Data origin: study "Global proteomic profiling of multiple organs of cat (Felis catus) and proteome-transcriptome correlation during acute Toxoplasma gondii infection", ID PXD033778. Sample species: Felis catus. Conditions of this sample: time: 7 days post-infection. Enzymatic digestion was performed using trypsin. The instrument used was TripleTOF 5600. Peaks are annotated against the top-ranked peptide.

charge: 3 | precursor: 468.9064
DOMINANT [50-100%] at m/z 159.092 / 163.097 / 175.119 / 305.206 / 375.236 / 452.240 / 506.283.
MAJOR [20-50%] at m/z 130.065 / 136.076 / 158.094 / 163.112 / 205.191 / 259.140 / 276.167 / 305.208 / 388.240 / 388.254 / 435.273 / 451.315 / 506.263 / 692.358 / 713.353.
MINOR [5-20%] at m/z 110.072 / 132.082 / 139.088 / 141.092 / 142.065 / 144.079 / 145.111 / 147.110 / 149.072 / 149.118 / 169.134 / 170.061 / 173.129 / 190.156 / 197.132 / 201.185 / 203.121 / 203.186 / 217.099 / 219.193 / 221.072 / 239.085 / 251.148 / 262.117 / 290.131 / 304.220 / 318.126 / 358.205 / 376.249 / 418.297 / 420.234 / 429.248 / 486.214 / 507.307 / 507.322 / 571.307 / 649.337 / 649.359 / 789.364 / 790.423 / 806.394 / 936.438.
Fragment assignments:
mz,ion
175.119,y1 +R
276.167,y2 +T
375.236,y3 +V
506.283,y4 +M
692.358,y5 +W
806.394,y6 +N
452.240,b1 +[+304.2054]-M[+15.9949]
713.353,b3 +FN
158.094,y1-17
259.140,y2-17
358.205,y3-17
789.364,y6-17
936.438,y7-17
649.359,b3-64
159.092,imm. W
Best candidate: [+304.2054]-M[+15.9949]FNWMVTR (0.99)
Mods: an iTRAQ 8-plex tag on the N-terminus and oxidation on M1; Precursor error: -1.6 ppm; Precursor neutral mass: 1403.697 Da